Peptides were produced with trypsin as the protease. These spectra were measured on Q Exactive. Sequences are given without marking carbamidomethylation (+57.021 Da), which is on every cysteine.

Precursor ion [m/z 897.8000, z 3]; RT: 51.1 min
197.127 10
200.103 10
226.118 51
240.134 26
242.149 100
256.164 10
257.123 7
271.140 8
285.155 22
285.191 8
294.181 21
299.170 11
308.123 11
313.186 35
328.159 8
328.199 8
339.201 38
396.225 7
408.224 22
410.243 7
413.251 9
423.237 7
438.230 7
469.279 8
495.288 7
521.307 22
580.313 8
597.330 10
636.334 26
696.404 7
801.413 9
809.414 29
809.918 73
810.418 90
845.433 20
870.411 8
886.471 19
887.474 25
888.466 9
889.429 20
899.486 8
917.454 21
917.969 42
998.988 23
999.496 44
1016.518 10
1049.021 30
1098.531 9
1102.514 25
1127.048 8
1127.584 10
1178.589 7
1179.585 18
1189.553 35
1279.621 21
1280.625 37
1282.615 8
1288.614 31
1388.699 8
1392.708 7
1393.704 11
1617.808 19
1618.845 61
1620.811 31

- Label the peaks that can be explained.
  y_2 +FK (294.181), y_3 +N (408.224), y_4 +L (521.307), y_5 +D (636.334), y_7 +HL (886.471), y_9 +YE (1178.589), y_10 +T (1279.621), y_11 +L (1392.708), y_13 +PQ (1617.808), y_13^2+ (809.414), b_3 +GLA (242.149), b_4 +A (313.186), b_7 +QGV (597.330), b_8 +V (696.404), b_5-H2O (423.237), b_7-NH3 (580.313), a_4 (285.191), int(LAA) (256.164), int(AQG) (257.123), int(AAQ) (271.140), int(QGV) (285.155), int(YGS) (308.123), int(AAQG) (328.159), int(PQL) (339.201), y_11 iso1 (1393.704)

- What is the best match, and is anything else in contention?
  GLAAQGVVYGSAPQLTYEHLDLNFK, confident

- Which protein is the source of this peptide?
  Dipeptide/oligopeptide ABC transporter periplasmic protein (RAM_41245, A0A9R0P5V1), residues 325 to 349.

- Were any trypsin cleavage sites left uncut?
  Count: 0.